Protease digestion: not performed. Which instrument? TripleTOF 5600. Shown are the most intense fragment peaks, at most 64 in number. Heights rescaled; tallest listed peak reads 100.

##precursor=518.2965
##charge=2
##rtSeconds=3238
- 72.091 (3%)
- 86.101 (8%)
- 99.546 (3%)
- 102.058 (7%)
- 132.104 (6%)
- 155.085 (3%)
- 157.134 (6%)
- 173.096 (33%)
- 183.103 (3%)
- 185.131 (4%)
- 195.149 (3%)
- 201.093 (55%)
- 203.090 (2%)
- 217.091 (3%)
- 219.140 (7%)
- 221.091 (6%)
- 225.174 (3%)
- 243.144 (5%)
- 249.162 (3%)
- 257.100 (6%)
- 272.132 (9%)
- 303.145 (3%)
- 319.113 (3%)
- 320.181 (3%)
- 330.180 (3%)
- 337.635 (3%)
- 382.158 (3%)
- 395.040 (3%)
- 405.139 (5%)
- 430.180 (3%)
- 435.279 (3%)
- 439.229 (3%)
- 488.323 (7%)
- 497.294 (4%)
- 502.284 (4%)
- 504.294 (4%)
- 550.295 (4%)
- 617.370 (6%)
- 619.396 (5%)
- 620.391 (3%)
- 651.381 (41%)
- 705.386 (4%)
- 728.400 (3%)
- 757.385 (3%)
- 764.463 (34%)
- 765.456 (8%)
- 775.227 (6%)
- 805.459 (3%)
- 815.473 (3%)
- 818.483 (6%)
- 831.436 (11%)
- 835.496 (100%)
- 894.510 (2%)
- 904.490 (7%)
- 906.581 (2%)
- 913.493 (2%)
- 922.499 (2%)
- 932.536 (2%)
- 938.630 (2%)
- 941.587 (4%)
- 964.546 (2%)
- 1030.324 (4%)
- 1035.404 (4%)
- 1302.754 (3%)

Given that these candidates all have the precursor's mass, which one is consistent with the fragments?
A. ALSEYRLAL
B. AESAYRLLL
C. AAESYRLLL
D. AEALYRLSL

The answer is D, AEALYRLSL. How many b and y ions match? 4 for A, 5 for B, 5 for C and 10 for D.

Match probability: 99%
Assigned peaks:
835.496  y7
201.093  b2
651.381  y5
764.463  y6
173.096  a2
272.132  b3
765.456  y6 M+1
488.323  y4
102.058  immonium E
219.140  y2
904.490  b8
818.483  y7-NH3
157.134  int(AL-CO)
132.104  y1
185.131  int(AL)
504.294  int(ALYR)
964.546  y8